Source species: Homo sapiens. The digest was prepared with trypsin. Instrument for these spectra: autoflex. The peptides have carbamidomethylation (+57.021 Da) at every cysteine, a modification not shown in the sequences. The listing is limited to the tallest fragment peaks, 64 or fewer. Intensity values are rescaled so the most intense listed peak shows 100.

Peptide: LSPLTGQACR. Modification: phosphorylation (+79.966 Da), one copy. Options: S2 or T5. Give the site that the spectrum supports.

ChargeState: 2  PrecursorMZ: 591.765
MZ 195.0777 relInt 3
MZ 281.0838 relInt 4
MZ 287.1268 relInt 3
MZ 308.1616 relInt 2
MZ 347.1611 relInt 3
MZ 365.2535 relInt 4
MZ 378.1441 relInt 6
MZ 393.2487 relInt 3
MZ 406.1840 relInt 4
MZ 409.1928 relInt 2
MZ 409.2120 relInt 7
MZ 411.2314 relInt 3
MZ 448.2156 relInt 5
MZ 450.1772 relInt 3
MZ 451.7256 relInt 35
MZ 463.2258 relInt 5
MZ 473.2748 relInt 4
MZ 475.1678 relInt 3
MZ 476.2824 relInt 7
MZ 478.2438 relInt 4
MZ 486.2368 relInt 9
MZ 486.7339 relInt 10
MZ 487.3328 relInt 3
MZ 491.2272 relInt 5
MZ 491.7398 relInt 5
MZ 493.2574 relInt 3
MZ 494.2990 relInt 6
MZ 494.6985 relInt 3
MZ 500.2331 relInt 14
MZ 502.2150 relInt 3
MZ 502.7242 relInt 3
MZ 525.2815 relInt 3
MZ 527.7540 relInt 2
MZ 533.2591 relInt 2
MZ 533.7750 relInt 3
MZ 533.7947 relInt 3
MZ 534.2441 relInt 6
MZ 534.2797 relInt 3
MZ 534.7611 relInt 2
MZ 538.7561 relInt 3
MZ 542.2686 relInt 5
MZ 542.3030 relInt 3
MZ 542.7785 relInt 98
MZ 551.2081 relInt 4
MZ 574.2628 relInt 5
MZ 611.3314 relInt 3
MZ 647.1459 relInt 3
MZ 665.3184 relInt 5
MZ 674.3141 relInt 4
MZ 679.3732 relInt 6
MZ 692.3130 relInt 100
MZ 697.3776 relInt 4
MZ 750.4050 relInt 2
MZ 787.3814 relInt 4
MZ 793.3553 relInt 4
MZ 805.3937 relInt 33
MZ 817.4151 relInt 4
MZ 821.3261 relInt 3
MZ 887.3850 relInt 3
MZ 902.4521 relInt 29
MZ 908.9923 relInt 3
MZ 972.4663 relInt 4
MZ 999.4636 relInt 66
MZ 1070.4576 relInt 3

Result: site S2, LS(ph)PLTGQACR. S2, not T5, is consistent with y_8++ at 451.7256, y_6 at 692.3130 and y_7 at 805.3937.

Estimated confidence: 0.99
Marked peaks:
378.1441 → b_3
393.2487 → b_4-H3PO4
406.1840 → y_3
451.7256 → y_8++
486.2368 → y_9-H3PO4++
486.7339 → y_9-H3PO4++ iso1
491.2272 → b_4
494.2990 → b_5-H3PO4
534.2441 → y_4
542.7785 → prec-H3PO4++
574.2628 → b_5-H2O
674.3141 → y_6-H2O
679.3732 → b_7-H3PO4
692.3130 → y_6
750.4050 → b_8-H3PO4
787.3814 → y_7-H2O
805.3937 → y_7
902.4521 → y_8